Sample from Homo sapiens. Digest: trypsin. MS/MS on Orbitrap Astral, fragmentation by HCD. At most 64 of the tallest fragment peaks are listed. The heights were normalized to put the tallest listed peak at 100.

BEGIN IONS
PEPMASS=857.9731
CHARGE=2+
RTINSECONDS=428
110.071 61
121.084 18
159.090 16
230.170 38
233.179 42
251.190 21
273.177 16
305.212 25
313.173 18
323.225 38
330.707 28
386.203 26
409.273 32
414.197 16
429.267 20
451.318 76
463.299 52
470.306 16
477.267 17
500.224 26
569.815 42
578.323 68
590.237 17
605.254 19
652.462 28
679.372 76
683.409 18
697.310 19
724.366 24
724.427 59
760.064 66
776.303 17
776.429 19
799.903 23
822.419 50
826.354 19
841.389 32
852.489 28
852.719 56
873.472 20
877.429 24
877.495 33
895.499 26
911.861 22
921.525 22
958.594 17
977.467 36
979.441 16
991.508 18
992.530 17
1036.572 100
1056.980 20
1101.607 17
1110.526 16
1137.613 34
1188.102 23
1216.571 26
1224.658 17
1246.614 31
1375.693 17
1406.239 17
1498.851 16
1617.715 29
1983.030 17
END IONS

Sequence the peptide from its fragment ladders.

Taking the precursor at m/z 857.9731 with its charge of 2+, we get a neutral mass of 1713.932 Da.

We read the y series from the C-terminus, starting from water plus a proton (19.018):
y1 451.318: +432.300 = K(+304.21)
y3 724.427: +273.109 = possibly C(+57.02) + L/I, or S + W (order not shown)
y 852.489: +128.062 = possibly Q, or A + G (order not shown)
y 1036.572: +184.083 = possibly P + S (order not shown)
y 1137.613: +101.041 = T
y 1224.658: +87.045 = S
Delta mass, final y ion to intact peptide (MH+): 490.28 = W with the terminal +304.21

b ions in order from the N-terminus, measured from a proton (1.007):
b2 578.323: +577.316 = possibly C(+57.02) + L/I, or S + W, after taking off the terminal +304.21 (order not shown)
b3 679.372: +101.049 = T
b4 776.429: +97.057 = P
b 991.508: +215.079 = possibly N + T, or Q + S (order not shown)
Last b ion to whole peptide (MH+, less water): 705.42 = a gap, left open

Joining the ladders at b 776.429 and y 852.489: 87.03 = S

From these steps alone: [+304.2071]-WSTPS[gap 128.062][gap 273.109]K[+304.2071].

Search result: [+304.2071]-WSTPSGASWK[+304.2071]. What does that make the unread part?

- GA: calculated 128.059, observed 128.062
- SW: calculated 273.111, observed 273.109
Whole peptide: calculated 1713.934 Da, measured 1713.932.

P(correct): 99%
Explained peaks:
y1	451.32
y3	724.43
y5	852.49
y7	1036.57
y8	1137.61
y9	1224.66
b2	578.32
b3	679.37
b4	776.43
b7	991.51
b9-H2O	1246.61
a1	463.30
W immonium	159.09
intact tag	305.21